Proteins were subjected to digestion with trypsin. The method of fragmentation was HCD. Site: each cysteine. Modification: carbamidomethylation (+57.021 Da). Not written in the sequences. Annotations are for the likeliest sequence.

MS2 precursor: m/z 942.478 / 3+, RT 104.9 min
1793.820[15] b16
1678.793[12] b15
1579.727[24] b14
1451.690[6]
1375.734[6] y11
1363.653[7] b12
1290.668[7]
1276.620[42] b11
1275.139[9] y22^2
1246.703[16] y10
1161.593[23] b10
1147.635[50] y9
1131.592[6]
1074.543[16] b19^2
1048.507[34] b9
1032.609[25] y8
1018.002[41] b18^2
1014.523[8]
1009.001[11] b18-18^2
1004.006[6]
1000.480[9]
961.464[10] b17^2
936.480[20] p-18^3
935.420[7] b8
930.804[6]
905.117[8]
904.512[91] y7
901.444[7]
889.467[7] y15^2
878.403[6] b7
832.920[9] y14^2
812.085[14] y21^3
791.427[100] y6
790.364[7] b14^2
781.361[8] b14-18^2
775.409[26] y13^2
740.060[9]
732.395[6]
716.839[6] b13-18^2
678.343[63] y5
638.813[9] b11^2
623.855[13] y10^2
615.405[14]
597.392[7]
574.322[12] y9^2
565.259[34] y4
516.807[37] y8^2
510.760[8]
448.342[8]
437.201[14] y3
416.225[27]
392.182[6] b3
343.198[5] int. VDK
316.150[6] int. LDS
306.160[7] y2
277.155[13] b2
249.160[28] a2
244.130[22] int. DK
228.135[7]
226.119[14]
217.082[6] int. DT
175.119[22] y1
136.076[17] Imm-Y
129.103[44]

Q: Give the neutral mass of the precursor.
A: The expression (m/z − 1.00728) × 3 evaluates to 2824.412 Da.

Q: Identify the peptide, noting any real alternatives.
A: LYDTDRNGILDSSEVDKIILQMMR, probability 0.99